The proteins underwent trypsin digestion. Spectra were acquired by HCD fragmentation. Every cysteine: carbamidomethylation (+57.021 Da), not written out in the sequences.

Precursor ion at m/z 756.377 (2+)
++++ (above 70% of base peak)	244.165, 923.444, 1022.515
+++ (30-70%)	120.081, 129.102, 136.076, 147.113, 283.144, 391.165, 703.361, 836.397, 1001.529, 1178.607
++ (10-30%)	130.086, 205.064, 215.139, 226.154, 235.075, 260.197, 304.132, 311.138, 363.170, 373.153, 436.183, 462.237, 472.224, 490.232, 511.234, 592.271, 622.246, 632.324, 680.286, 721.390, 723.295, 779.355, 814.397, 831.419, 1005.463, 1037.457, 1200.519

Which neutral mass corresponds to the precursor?
By the relation M = (m/z − 1.00728) × 2, M is 1510.739 Da.

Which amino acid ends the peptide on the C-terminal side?
The residue is lysine (K).

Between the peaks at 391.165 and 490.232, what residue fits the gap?
The residue mass of valine (V) is 99.068, which matches the gap of 99.067.

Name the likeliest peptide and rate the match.
VSM[+15.9949]GVVSDGSYGIPK
Match confidence: 99%

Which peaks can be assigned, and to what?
{"y1": 147.113, "y2": 244.165, "y7": 721.390, "y9": 923.444, "y10": 1022.515, "y12": 1178.607, "b4": 391.165, "b5": 490.232, "y1-H2O": 129.102, "y1-NH3": 130.086, "y2-H2O": 226.154, "b4-H2O": 373.153, "b5-H2O": 472.224, "a4": 363.170, "a5": 462.237, "int. M[+15.9949]G": 205.064, "int. SM[+15.9949]": 235.075, "int. M[+15.9949]GV": 304.132, "imm Y": 136.076}

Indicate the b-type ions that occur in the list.
b4 and b5.

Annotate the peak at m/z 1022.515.
The peak at m/z 1022.515 is y10: the last 10 residues (VSDGSYGIPK), charge 1+.

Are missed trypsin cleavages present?
No missed cleavages.